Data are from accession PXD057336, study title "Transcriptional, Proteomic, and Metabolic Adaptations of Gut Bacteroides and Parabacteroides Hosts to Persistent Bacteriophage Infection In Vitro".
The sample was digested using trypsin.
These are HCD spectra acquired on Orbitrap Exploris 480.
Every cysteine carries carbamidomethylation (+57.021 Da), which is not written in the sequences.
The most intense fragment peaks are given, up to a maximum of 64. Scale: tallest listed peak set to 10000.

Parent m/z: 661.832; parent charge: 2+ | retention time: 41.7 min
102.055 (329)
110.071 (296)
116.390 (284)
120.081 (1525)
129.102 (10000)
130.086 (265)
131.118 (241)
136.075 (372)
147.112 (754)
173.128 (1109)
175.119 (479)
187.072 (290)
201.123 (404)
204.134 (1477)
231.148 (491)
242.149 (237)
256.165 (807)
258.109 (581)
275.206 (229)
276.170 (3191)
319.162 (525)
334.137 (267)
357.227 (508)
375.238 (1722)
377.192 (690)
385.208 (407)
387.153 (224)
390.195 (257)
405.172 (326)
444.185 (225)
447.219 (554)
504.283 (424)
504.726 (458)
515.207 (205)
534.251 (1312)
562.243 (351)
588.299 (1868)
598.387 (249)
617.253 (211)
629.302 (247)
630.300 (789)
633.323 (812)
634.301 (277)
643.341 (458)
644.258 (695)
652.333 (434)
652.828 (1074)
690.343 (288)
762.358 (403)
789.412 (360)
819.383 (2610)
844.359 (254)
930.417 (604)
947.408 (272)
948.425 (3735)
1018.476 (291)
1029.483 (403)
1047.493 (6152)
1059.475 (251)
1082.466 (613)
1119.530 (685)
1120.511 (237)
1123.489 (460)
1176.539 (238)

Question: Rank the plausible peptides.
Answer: FKVEGEVSGADGK - confident

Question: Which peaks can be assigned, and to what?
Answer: 147.11 = y1+, 204.13 = y2+, 319.16 = y3+, 390.20 = y4+, 447.22 = y5+, 534.25 = y6+, 633.32 = y7+, 762.36 = y8+, 819.38 = y9+, 948.43 = y10+, 1047.49 = y11+, 588.30 = y12++, 276.17 = b2+, 375.24 = b3+, 504.28 = b4+, 690.34 = b6+, 789.41 = b7+, 1119.53 = b11+, 129.10 = y1-H2O+, 130.09 = y1-NH3+, 930.42 = y10-H2O+, 1029.48 = y11-H2O+, 357.23 = b3-H2O+, 652.83 = precursor-H2O++, 187.07 = internal EG, 102.06 = E immonium, 120.08 = F immonium

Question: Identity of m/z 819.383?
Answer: m/z 819.383, ion y9+, the last 9 residues (GEVSGADGK), charge 1+.

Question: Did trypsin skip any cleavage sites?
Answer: 1 (after K2).

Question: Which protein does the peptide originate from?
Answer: Antioxidant, AhpC/TSA family (HMPREF2531_03504, A0A139L2I3, Bacteroides intestinalis), residues 44 to 56; the same sequence is also encoded elsewhere (other genes: 3).